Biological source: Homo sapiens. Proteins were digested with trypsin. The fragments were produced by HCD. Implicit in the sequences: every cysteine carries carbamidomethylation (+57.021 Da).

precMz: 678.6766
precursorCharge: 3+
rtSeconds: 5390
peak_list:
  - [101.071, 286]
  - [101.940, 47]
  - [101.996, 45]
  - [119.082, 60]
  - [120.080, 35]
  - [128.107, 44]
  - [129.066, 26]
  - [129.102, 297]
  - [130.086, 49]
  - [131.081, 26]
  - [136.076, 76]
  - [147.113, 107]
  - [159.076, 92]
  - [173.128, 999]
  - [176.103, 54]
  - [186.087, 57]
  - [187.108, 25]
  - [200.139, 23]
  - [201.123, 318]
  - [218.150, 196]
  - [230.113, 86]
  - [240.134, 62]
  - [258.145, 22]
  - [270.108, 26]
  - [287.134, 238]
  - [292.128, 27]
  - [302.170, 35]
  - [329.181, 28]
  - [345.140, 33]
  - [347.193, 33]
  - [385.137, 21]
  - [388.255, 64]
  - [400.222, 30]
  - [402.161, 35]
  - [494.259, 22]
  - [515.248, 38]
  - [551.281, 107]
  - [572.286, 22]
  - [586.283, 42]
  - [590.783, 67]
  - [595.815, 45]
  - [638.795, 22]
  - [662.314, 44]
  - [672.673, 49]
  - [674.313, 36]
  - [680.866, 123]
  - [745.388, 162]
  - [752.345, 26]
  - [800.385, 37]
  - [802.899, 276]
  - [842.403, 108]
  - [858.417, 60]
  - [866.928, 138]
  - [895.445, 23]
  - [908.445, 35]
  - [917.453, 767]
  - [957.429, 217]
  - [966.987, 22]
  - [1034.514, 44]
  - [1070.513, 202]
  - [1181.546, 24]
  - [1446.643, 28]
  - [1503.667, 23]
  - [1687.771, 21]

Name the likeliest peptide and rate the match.
TVTQDEGIRPSTTMEGLAK
Confidence: 99%

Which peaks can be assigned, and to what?
y_1 at 147.113 | y_2 at 218.150 | y_4 at 388.255 | y_10 at 1034.514 | y_11 2+ at 595.815 | y_13 2+ at 680.866 | y_14 2+ at 745.388 | y_15 2+ at 802.899 | y_16 2+ at 866.928 | y_17 2+ at 917.453 | y_18 2+ at 966.987 | b_2 at 201.123 | b_3 at 302.170 | y_1-H2O at 129.102 | y_1-NH3 at 130.086 | y_2-H2O at 200.139 | y_16-NH3 2+ at 858.417 | y_17-H2O 2+ at 908.445 | a_2 at 173.128 | parent-H2O 3+ at 672.673 | int TQ at 230.113 | int VTQ at 329.181 | int TQD at 345.140 | Imm-Q at 101.071

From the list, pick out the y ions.
y1, y2, y4, y10, y11, y13, y14, y15, y16, y17 and y18.

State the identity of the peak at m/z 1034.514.
The ion y_10 gives the peak at m/z 1034.514; it corresponds to the last 10 residues (PSTTMEGLAK), charge 1+.

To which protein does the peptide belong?
3-ketoacyl-CoA thiolase, peroxisomal (ACAA1, P09110), residues 241 to 259.

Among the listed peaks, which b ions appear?
b2 and b3.